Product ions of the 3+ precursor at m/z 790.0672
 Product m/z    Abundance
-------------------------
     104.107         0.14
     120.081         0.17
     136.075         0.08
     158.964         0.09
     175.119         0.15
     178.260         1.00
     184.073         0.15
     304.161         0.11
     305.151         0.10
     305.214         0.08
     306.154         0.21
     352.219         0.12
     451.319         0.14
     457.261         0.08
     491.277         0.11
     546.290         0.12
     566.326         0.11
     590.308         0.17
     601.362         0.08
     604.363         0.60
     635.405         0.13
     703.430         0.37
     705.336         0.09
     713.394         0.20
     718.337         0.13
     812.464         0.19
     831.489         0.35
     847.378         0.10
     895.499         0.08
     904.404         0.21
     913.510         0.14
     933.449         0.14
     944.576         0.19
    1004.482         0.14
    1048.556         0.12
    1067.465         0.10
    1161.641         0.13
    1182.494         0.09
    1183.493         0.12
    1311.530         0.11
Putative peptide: (tmtpro)-DALVQLIEDYGEGDIEER (confident)
Mods: a TMTpro tag on the N-terminus | Formula: C96[13C]7H163N23[15N]2O38 | Mass error: +1.3 ppm | Explained intensity: 44% | Protein: Purine-rich element-binding protein gamma (Purg, Q8R4E6) | Protein positions: 237-254 | Observed mass: 2367.180 Da
Assigned peaks:
175.12  y1
304.16  y2
546.29  y4
718.34  y6
847.38  y7
904.40  y8
1067.47  y9
1182.49  y10
1311.53  y11
491.28  b2
604.36  b3
703.43  b4
831.49  b5
944.58  b6
136.08  Y immonium
305.21  tag ion
1183.49  y10 M+1

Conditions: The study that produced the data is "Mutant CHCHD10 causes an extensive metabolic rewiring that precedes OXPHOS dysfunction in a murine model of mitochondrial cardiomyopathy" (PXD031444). Source species: Mus musculus. Sample details: material: heart. Proteins were proteolysed with trypsin. MS/MS on Orbitrap Fusion Lumos, fragmentation by HCD.